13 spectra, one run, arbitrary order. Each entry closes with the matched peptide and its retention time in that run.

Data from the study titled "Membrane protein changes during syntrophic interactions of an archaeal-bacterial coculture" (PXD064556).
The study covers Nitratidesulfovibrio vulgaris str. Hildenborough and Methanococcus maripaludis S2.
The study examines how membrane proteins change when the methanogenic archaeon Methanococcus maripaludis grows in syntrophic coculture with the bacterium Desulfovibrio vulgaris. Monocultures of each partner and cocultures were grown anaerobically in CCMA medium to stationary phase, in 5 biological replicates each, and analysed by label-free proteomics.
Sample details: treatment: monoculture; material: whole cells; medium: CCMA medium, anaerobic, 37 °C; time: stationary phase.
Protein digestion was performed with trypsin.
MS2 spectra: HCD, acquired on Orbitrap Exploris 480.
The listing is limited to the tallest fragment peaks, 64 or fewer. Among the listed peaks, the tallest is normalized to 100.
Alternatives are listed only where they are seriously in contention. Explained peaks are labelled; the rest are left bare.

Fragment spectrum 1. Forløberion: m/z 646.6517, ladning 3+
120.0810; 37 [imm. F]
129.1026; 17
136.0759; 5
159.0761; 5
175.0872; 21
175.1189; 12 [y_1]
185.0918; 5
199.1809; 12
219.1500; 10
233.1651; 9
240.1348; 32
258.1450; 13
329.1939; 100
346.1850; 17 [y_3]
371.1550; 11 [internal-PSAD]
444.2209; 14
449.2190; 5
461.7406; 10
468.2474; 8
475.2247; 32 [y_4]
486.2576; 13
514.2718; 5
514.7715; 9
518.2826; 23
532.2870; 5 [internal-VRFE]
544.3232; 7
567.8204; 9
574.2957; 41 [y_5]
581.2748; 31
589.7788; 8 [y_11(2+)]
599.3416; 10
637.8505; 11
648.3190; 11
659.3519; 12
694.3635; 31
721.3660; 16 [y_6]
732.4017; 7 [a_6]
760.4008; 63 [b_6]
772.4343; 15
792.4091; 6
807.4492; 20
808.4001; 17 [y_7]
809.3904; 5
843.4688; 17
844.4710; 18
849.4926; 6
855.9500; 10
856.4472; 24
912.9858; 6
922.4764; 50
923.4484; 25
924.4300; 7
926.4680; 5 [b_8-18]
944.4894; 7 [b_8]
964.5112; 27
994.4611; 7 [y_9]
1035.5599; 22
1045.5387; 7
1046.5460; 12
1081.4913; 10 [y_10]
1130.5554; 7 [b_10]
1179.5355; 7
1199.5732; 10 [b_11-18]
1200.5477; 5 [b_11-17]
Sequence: DVRFEIPSADSFVEGNR (confidence 0.99)
Retention time: 34.1 min

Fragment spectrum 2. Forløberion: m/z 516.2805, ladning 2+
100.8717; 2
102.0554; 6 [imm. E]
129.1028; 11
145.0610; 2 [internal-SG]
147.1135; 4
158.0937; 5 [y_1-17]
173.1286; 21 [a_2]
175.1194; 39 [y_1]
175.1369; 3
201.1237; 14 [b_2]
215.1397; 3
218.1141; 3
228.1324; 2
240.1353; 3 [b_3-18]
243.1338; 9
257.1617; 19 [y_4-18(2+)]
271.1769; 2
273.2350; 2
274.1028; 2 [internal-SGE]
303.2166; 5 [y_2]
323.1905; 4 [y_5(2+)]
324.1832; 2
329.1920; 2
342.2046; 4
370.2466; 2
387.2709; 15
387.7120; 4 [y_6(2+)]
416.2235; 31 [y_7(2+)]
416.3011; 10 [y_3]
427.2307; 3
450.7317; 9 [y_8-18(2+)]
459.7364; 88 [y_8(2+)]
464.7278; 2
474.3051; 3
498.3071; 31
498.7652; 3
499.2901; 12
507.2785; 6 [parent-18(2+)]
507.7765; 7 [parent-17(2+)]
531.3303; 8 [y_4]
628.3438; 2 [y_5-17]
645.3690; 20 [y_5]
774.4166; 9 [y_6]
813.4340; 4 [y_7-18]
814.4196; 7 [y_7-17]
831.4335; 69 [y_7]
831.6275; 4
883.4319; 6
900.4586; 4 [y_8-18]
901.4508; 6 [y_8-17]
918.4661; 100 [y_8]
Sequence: ISGENDLKR (confidence 0.99)
Retention time: 8.3 min

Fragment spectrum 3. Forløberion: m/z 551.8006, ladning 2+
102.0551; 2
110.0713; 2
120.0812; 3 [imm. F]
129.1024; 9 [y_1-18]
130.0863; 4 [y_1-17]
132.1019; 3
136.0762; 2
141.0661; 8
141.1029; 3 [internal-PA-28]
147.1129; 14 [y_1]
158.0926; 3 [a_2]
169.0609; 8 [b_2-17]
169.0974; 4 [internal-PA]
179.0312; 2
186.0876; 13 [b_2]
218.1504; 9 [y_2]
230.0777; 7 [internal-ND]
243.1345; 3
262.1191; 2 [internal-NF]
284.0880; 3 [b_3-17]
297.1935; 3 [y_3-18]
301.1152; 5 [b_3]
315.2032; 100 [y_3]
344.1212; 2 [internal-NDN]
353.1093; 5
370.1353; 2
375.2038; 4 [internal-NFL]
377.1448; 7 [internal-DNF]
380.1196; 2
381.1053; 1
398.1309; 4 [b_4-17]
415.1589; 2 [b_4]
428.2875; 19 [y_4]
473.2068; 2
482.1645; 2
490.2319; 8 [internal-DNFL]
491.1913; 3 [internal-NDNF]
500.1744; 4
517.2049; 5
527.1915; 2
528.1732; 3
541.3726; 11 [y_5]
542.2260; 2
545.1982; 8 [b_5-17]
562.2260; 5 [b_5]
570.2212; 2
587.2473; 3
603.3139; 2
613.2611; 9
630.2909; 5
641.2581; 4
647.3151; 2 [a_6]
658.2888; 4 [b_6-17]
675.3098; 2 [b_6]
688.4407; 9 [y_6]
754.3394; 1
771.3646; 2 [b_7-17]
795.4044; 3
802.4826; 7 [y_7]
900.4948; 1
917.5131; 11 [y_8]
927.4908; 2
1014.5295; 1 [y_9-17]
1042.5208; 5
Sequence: ANDNFLIPAK (confidence 0.99)
Retention time: 25.7 min

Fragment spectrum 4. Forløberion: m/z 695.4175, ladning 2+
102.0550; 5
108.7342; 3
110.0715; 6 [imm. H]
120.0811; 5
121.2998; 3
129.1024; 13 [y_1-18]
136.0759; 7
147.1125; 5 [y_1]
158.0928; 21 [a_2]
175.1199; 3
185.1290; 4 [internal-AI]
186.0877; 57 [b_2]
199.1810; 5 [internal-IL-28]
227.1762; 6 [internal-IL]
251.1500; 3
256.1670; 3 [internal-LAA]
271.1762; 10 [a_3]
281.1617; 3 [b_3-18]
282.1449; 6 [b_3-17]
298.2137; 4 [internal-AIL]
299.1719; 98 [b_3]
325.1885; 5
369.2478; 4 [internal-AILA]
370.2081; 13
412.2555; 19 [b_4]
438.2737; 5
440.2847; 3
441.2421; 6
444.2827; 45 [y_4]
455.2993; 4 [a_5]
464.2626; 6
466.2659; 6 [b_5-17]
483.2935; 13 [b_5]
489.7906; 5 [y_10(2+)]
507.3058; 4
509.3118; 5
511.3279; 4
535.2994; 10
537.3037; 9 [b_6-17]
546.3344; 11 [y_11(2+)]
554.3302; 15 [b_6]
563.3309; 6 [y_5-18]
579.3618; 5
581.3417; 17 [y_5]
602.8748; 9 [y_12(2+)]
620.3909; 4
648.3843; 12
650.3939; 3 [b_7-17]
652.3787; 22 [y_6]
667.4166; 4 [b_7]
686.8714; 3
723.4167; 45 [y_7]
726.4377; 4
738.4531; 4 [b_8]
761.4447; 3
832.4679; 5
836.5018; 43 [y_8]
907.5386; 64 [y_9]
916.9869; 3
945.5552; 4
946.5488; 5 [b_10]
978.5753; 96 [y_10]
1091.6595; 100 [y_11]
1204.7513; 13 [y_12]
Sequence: NAILAALAAHPSLK (confidence 0.99)
Retention time: 30.8 min

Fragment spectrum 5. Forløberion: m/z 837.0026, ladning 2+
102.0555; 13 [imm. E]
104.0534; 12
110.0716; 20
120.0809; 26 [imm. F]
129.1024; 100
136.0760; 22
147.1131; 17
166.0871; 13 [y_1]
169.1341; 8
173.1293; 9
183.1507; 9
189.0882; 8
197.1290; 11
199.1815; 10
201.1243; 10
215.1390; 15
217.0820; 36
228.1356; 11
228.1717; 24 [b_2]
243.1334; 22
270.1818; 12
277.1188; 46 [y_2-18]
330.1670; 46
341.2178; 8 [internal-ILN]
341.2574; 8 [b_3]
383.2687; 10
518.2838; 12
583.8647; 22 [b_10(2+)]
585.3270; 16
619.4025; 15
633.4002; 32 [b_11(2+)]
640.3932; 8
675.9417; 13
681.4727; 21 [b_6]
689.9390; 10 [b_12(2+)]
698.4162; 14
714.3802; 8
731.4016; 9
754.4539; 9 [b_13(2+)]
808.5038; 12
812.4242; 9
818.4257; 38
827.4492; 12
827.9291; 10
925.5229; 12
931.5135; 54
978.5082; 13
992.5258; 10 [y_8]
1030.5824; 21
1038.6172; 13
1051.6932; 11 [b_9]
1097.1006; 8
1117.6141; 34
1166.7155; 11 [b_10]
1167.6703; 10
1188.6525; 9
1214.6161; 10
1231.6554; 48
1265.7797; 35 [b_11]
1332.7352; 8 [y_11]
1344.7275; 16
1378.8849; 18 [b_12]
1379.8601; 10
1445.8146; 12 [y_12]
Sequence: VKILNIKLEDVIEF (confidence 0.99)
Probable co-eluting peptide: SELLNSVLSNVEEIK [z=2] - 147.1131 (y_1), 217.0820 (b_2), 330.1670 (b_3), 518.2838 (y_4), 731.4016 (y_6), 818.4257 (y_7), 931.5135 (y_8), 1030.5824 (y_9), 1117.6141 (y_10), 1231.6554 (y_11)
Retention time: 41.9 min

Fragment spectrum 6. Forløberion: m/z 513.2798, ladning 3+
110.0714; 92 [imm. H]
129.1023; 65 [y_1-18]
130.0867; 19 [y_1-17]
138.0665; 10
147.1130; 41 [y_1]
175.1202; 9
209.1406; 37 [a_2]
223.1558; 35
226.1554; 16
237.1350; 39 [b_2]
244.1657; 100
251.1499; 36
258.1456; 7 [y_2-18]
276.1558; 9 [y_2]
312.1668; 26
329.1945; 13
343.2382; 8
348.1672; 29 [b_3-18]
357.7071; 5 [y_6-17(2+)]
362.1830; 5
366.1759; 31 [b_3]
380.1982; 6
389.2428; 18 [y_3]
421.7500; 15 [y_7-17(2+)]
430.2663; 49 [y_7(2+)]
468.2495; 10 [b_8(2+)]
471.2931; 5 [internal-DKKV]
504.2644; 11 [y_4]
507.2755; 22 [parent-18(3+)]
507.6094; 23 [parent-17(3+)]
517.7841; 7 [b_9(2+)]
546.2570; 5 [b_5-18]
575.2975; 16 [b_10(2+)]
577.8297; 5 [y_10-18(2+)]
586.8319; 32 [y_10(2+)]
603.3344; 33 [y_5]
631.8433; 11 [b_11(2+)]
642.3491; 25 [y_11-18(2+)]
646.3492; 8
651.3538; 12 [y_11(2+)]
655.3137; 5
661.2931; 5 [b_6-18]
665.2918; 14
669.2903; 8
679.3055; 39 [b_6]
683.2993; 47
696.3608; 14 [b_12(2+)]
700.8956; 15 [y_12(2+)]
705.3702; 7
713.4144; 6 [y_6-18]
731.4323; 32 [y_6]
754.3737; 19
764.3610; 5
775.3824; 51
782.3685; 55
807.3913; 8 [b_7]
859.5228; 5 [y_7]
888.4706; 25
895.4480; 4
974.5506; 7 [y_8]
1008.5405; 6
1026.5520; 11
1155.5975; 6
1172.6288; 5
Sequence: HVEPTDKKVDLEK (confidence 0.99)
Probable co-eluting peptide: HIESSEVPK [z=2] - 244.1657 (y_2), 251.1499 (b_2), 683.2993 (b_6), 775.3824 (y_7), 782.3685 (b_7), 888.4706 (y_8)
Retention time: 8.2 min

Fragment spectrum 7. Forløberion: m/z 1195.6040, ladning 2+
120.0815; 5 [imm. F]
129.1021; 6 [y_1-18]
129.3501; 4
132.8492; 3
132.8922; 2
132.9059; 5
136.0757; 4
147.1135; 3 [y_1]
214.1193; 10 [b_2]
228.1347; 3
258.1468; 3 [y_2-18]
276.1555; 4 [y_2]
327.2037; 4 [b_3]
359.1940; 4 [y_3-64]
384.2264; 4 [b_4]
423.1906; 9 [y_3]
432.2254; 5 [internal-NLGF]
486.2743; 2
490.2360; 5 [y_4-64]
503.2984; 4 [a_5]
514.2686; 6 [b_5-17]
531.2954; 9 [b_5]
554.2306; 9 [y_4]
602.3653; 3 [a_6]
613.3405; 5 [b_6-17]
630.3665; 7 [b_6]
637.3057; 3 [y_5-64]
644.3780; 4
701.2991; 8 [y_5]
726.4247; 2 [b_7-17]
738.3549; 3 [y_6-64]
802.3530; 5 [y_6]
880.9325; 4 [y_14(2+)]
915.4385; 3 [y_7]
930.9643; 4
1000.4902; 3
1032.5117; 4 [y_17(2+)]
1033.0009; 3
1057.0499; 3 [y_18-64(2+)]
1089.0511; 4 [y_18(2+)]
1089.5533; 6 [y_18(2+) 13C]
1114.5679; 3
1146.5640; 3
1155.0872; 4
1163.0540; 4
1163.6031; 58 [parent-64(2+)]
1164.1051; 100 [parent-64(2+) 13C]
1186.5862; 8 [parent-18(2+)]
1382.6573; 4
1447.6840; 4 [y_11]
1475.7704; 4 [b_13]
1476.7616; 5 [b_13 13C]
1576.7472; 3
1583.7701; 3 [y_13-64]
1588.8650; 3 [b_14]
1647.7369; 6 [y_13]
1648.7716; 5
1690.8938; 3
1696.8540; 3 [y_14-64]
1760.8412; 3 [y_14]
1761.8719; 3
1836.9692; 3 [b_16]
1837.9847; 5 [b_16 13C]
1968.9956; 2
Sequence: VNLGFVIAEFNRDLTFMM[+15.9949]EK (confidence 0.95)
Retention time: 54.3 min

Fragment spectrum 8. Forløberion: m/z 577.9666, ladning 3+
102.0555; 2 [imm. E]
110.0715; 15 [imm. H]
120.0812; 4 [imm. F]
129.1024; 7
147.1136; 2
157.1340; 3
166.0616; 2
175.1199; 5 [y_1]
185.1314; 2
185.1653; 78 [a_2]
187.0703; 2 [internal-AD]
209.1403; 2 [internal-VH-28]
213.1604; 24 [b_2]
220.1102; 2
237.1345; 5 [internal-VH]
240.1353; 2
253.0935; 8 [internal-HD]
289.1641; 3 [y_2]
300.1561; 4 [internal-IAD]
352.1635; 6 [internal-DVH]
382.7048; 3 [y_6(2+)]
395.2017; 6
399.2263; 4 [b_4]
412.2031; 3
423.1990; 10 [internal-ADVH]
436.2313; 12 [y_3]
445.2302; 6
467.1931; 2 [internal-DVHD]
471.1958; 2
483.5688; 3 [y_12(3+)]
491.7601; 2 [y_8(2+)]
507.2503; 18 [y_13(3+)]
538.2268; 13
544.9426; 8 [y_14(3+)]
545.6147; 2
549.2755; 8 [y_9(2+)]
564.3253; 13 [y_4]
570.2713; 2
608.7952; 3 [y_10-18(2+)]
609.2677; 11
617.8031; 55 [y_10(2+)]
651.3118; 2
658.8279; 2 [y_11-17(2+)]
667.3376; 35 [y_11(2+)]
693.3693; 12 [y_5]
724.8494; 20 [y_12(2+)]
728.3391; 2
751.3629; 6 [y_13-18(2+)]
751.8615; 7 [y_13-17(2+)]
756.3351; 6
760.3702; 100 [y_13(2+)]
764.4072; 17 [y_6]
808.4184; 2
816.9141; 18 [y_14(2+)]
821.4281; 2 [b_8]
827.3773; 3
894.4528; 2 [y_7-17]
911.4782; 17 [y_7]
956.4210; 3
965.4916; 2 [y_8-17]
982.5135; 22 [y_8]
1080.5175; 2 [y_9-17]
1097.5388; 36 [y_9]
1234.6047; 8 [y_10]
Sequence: VIADVHDAFAEKFNR (confidence 0.99)
Retention time: 24.1 min

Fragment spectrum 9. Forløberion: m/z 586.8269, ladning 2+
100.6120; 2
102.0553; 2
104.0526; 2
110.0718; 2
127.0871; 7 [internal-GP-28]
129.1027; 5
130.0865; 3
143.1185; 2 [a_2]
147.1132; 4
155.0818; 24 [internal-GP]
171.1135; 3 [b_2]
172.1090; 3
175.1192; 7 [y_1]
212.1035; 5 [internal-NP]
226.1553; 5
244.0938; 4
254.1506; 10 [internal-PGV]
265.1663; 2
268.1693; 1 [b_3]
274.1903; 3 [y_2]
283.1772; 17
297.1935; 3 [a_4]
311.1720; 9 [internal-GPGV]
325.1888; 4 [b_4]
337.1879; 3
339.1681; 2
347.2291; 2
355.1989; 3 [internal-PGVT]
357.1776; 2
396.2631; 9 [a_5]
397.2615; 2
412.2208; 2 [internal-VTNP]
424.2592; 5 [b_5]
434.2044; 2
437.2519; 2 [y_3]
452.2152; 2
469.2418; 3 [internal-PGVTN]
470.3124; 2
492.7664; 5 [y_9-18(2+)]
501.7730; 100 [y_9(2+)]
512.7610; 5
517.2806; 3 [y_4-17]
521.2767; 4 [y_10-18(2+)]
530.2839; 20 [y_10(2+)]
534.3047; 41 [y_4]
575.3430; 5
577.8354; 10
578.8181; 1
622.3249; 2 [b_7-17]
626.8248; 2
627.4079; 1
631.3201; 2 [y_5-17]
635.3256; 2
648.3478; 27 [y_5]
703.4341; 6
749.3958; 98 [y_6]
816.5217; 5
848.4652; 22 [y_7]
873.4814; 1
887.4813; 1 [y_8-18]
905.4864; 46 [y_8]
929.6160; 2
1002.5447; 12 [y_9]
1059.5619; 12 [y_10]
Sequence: LGPGVTNPYVR (confidence 0.99)
Probable co-eluting peptide: ENLLKVESLK [z=2] - 147.1132 (y_1), 244.0938 (b_2), 347.2291 (y_3), 357.1776 (b_3), 575.3430 (y_5), 703.4341 (y_6), 816.5217 (y_7)
Retention time: 22.0 min

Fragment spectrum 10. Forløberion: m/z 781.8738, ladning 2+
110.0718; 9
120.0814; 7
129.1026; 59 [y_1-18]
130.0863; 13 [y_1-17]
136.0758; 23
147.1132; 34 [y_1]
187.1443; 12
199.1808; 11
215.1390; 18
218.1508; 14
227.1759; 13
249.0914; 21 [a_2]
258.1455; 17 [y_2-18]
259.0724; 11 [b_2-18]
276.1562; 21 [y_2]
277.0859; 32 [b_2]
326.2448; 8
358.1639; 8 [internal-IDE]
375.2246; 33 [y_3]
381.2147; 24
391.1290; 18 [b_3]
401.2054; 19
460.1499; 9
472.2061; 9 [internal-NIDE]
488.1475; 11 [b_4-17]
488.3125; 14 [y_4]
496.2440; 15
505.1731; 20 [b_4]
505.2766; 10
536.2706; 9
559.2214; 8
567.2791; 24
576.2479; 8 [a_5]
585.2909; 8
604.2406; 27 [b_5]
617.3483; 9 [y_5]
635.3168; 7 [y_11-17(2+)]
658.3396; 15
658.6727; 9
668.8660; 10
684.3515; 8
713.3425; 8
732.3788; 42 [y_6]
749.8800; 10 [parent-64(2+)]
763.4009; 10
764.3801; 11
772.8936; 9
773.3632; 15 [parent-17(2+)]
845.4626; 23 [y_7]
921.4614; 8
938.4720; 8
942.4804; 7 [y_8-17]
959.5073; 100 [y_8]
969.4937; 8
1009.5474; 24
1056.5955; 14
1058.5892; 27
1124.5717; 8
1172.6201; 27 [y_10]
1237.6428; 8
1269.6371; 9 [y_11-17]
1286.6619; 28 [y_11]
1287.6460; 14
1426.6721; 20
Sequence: M[+15.9949]ENNVNIDEIVEK (confidence 0.99)
Retention time: 26.1 min

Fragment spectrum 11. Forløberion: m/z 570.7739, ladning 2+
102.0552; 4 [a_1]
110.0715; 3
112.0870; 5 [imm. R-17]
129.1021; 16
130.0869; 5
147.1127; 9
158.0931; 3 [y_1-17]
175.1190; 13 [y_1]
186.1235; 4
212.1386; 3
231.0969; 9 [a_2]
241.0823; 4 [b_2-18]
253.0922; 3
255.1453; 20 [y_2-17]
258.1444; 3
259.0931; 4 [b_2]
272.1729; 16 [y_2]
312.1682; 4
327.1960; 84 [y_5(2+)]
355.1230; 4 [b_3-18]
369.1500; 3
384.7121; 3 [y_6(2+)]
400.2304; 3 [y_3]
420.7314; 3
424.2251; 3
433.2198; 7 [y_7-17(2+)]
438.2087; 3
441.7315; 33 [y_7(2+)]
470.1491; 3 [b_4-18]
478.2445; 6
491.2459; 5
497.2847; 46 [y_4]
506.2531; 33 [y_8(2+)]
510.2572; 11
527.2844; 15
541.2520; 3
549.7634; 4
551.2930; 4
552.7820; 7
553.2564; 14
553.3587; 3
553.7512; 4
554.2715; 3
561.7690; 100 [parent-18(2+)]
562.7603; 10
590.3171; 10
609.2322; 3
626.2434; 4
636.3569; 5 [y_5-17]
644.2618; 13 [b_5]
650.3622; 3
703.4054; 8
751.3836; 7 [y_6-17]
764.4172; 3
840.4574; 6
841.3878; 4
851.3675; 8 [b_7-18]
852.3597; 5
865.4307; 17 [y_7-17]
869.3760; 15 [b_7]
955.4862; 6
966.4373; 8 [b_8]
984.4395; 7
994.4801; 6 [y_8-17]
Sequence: EENDRPQPR (confidence 0.99)
Retention time: 7.1 min

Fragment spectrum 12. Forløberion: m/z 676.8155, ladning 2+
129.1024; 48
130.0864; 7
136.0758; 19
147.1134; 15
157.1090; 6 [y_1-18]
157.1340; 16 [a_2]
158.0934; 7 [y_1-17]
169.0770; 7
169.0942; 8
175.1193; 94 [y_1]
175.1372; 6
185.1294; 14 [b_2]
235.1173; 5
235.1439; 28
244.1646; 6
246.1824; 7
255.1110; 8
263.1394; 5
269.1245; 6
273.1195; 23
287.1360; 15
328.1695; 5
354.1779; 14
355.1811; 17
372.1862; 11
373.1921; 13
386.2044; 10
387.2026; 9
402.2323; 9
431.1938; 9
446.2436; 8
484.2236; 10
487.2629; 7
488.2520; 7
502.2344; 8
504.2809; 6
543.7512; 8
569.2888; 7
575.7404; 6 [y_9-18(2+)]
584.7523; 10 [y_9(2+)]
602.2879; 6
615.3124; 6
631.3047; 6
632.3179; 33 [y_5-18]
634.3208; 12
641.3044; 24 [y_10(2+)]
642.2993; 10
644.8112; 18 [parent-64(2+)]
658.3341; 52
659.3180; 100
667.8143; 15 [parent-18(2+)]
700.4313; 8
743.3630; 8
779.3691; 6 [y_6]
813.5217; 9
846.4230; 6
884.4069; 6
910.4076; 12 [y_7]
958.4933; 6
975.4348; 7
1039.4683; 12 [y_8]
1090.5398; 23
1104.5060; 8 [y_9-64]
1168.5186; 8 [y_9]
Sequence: ALEEMEEM[+15.9949]KAR (confidence 0.90) / ALEEM[+15.9949]EEMKAR (confidence 0.05)
Retention time: 11.7 min

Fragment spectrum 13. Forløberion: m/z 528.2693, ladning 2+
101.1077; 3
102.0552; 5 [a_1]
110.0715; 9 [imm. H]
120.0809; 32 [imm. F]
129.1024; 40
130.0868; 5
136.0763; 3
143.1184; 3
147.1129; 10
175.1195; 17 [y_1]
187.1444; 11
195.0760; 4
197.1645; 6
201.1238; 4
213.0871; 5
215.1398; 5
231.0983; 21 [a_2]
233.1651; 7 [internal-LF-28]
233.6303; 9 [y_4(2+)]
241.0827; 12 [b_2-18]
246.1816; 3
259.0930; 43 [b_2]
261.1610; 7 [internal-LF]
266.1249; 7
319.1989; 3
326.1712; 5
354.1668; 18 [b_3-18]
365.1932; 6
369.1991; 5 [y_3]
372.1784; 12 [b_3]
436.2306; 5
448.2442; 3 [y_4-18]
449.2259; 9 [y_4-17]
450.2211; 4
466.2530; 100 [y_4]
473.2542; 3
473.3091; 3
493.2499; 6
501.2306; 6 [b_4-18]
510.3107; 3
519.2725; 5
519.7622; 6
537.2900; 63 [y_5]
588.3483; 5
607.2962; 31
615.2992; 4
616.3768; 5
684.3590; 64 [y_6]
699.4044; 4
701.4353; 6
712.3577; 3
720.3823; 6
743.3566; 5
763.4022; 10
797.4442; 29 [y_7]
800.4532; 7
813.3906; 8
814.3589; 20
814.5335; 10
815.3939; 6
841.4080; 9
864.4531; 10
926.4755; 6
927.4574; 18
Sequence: EELFAPGHR (confidence 0.99)
Probable co-eluting peptide: HQVAGNITM[+15.9949]EQIVK [z=3] - 147.1129 (y_1), 246.1816 (y_2), 266.1249 (b_2), 365.1932 (b_3), 436.2306 (b_4), 493.2499 (b_5), 607.2962 (b_6), 720.3823 (b_7), 763.4022 (y_6), 864.4531 (y_7)
Retention time: 15.6 min